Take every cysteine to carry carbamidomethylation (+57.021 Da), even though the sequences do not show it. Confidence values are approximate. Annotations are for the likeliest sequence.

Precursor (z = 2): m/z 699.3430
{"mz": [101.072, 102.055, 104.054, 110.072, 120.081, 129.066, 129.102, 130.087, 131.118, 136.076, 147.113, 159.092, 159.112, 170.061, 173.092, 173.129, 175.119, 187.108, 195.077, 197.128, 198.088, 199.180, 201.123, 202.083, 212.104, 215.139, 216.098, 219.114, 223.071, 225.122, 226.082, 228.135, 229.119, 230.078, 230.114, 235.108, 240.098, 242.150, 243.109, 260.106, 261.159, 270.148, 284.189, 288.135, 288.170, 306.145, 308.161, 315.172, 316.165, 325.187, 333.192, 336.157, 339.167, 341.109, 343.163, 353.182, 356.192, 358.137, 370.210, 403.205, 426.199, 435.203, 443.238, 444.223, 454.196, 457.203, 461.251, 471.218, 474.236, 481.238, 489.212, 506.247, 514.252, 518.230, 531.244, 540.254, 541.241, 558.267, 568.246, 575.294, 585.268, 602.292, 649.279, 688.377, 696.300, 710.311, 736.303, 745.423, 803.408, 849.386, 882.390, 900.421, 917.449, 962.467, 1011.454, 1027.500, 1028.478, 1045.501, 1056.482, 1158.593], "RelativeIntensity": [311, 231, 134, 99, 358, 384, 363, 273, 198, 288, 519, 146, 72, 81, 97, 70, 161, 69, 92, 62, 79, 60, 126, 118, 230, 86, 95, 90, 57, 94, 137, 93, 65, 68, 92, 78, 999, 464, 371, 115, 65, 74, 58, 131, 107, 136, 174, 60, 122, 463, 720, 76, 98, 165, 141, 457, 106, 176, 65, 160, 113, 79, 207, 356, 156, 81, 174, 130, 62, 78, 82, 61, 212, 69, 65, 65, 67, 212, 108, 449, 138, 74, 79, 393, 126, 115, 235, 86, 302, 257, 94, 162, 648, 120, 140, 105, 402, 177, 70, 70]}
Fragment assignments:
  147.113 y1
  333.192 y2
  461.251 y3
  575.294 y4
  688.377 y5
  803.408 y6
  917.449 y7
  1045.501 y8
  1158.593 y9
  240.098 b2
  353.182 b3
  481.238 b4
  710.311 b6
  129.102 y1-H2O
  130.087 y1-NH3
  316.165 y2-NH3
  443.238 y3-H2O
  444.223 y3-NH3
  558.267 y4-NH3
  900.421 y7-NH3
  1027.500 y8-H2O
  1028.478 y8-NH3
  514.252 y8-H2O++
  223.071 b2-NH3
  336.157 b3-NH3
  212.104 a2
  325.187 a3
  201.123 int(DL-CO)
  202.083 int(ND-CO)
  228.135 int(LN)
  229.119 int(DL)
  230.078 int(ND)
  242.150 int(QI)
  243.109 int(QN)
  343.163 int(NDL)
  356.192 int(IQN)
  358.137 int(QND)
  370.210 int(QIQ)
  457.203 int(NDLN)
  471.218 int(IQND)
  101.072 immonium Q
  159.092 immonium W
Candidate: [Gln->pyro-Glu]-QQIQNDLNQWK
P(correct): 0.99
PTMs: cyclisation to pyroglutamate on the N-terminus
Elemental formula: C61H92N18O20
Neutral mass: 1396.671 Da

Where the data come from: Protein cleavage by trypsin. MS/MS on Q Exactive HF, fragmentation by HCD.